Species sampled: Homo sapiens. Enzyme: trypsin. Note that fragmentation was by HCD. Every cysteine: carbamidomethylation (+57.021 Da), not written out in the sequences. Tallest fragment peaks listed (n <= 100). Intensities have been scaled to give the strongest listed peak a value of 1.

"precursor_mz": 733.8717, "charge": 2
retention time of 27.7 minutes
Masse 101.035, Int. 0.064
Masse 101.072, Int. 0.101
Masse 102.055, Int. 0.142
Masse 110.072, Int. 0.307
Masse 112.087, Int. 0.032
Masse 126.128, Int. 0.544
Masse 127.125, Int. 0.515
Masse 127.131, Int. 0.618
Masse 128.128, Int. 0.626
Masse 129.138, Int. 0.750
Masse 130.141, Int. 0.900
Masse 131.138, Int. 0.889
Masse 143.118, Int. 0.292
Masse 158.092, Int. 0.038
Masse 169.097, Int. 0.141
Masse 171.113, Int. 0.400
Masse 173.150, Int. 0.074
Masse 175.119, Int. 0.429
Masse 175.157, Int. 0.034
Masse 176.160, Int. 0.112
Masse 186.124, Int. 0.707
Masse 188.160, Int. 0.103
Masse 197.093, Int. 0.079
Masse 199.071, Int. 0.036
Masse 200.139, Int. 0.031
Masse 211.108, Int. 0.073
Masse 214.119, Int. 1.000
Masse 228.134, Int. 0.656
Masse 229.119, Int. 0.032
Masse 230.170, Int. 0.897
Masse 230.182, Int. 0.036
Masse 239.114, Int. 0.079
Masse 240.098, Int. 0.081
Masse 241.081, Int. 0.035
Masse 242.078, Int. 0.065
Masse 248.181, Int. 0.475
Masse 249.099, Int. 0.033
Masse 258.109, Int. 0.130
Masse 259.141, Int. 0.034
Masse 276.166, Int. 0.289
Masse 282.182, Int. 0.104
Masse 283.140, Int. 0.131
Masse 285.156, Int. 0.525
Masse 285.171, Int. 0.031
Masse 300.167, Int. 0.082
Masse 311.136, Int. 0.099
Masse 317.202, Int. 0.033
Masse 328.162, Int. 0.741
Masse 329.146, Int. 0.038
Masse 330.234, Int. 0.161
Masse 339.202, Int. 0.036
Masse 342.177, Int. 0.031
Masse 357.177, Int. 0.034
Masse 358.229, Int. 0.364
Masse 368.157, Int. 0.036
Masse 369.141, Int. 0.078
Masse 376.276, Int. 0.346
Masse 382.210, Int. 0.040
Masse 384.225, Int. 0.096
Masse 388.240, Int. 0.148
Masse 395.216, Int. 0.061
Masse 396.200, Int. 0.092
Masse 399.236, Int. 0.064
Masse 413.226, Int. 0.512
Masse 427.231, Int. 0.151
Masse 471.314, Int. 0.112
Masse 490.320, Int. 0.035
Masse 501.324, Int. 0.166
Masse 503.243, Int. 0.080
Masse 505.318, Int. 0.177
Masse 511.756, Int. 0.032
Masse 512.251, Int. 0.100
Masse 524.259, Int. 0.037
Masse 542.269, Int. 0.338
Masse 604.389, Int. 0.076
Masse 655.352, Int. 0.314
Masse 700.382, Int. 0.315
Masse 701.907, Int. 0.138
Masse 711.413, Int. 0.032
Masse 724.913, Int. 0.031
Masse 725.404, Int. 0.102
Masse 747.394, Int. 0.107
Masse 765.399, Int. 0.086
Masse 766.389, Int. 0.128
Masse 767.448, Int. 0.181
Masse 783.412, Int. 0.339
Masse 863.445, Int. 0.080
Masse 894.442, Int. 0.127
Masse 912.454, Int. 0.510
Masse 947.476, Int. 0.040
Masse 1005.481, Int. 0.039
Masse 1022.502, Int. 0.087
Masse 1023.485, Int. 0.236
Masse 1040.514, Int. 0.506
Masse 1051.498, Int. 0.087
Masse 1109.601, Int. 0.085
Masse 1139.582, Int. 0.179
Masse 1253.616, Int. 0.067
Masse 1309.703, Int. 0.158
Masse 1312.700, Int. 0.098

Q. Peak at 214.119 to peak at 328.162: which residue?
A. A residue mass of 114.043, that of asparagine (N), matches the observed gap of 114.043.

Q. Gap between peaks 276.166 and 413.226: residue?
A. The spacing comes out at 137.060. That corresponds to histidine (H), residue mass 137.059.

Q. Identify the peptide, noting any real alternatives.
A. [+43.0058]-GLNVQEQLEHTR (very strong, 99%)

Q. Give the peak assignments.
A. 214.119 (b2) | 328.162 (b3) | 186.124 (a2) | 413.226 (y3) | 912.454 (y7) | 1040.514 (y8) | 175.119 (y1) | 783.412 (y6) | 542.269 (y4) | 655.352 (y5) | 110.072 (H immonium) | 276.166 (y2) | 1023.485 (y8-NH3) | 1139.582 (y9) | 427.231 (b4) | 102.055 (E immonium) | 766.389 (y6-NH3) | 894.442 (y7-H2O) | 101.072 (Q immonium) | 512.251 (y8-NH3(2+)) | 311.136 (b3-NH3) | 396.200 (y3-NH3) | 1022.502 (y8-H2O) | 765.399 (y6-H2O) | 300.167 (a3) | 1253.616 (y10) | 101.035 (b1) | 399.236 (a4) | 395.216 (y3-H2O) | 158.092 (y1-NH3) | 524.259 (y4-H2O) | 368.157 (int(EHT)) | 357.177 (int(VQE)) | 259.141 (y2-NH3) | 511.756 (y8-H2O(2+)) | 112.087 (R-NH3 immonium) | 342.177 (int(NVQ))

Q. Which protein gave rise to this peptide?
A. Chromodomain-helicase-DNA-binding protein 2 (CHD2, O14647), residues 1492 to 1503.

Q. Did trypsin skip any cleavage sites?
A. None present.

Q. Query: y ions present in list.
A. y1, y2, y3, y4, y5, y6, y7, y8, y9 and y10.

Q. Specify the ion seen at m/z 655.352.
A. You are looking at y5 at m/z 655.352, which corresponds to the last 5 residues (LEHTR), charge 1+.